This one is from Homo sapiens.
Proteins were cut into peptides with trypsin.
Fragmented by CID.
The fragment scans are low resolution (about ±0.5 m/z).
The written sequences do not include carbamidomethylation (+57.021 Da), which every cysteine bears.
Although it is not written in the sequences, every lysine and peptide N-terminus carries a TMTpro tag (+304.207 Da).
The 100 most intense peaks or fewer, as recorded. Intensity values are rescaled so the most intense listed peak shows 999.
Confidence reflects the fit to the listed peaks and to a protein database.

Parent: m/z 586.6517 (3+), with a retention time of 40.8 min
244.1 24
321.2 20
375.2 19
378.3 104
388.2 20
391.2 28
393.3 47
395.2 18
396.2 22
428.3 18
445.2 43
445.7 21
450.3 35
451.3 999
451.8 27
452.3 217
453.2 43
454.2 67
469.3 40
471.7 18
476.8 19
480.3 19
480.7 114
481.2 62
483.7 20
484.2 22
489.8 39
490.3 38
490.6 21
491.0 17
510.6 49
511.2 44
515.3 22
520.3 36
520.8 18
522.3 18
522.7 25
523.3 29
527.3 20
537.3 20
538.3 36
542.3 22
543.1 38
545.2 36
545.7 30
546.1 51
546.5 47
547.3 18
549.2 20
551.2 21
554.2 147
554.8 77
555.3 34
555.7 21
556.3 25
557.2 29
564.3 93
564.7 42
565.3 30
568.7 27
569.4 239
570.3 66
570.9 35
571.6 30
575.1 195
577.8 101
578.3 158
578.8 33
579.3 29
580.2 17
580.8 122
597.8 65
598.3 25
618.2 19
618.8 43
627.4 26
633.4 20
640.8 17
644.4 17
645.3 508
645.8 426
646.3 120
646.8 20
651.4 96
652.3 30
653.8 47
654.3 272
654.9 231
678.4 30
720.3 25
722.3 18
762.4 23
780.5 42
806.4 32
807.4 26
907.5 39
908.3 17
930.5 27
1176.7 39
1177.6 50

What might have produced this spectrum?
1. DEEQTAESIK 99%

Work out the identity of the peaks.
* 451.3 = y1
* 480.7 = b6-18^2
* 554.2 = b7^2
* 564.3 = y2
* 580.8 = p-18^3
* 645.3 = b9-18^2
* 651.4 = y3
* 652.3 = y3 M+1
* 654.3 = b9^2
* 678.4 = b3
* 780.5 = y4
* 806.4 = b4
* 907.5 = b5
* 908.3 = b5 M+1

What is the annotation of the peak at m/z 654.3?
mz=654.3; ion=b9^2; description=the first 9 residues (DEEQTAESI), charge 2+

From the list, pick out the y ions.
y1, y2, y3 and y4.